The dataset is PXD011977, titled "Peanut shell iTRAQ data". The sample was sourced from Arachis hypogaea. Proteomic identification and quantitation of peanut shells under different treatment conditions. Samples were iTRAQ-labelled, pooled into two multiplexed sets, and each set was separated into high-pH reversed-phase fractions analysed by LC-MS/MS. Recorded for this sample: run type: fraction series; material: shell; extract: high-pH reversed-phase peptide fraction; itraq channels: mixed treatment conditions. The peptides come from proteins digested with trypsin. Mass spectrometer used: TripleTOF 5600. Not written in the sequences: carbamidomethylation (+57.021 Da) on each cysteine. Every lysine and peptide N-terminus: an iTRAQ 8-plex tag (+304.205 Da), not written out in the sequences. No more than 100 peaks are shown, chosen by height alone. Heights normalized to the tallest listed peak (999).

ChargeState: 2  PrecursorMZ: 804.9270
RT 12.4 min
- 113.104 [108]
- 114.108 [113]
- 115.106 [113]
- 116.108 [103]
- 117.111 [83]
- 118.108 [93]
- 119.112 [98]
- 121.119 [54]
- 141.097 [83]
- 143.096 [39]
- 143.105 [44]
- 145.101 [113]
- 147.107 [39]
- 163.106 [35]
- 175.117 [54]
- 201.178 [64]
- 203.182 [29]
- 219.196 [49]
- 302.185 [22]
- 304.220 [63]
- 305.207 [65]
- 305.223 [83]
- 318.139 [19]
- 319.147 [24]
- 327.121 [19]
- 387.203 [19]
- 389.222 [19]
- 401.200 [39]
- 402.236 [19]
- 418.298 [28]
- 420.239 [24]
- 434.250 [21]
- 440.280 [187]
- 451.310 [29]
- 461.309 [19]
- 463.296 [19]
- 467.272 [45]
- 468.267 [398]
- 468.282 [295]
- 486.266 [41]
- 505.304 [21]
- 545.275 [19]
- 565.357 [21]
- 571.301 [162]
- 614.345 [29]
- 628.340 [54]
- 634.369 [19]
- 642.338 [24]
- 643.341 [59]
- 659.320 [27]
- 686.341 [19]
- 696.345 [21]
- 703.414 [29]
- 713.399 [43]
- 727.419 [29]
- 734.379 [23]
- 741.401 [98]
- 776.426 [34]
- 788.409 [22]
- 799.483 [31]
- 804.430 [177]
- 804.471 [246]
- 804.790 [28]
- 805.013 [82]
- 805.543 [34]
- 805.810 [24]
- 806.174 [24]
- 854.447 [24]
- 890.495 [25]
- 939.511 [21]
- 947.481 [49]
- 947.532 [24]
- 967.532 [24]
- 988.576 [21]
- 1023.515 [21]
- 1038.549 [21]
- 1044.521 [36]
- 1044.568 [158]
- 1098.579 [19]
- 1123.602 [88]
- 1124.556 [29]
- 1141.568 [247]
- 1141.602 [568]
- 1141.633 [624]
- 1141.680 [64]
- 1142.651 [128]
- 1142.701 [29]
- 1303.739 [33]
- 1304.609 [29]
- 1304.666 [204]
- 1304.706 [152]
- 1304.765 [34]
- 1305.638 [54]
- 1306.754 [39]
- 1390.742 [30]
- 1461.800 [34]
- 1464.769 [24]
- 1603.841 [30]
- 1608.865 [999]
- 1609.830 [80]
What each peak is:
113.104,reporter ion
114.108,reporter ion
115.106,reporter ion
116.108,reporter ion
117.111,reporter ion
118.108,reporter ion
119.112,reporter ion
121.119,reporter ion
175.117,y1
440.280,a1
468.282,b1
571.301,y11^2
628.340,y6
727.419,y7
947.481,y9
1038.549,b7
1044.568,y10
1123.602,y11-18
1124.556,y11-17
1141.602,y11
1608.865,prec
Rank 1: YPPGYVGAVPER - secure
Modifications: only the fixed ones | Chemical formula: C68[13C]7H113N18[15N]O20 | Theoretical neutral mass: 1607.8614 Da | Bond coverage: 7 of 11 | Source protein: Threonine dehydratase (Ahy_A02g005563, A0A445E735) | Species: Arachis hypogaea | Observed mass: 1607.839 Da | Residues whose order the peaks leave open: G4-Y5, A8-E11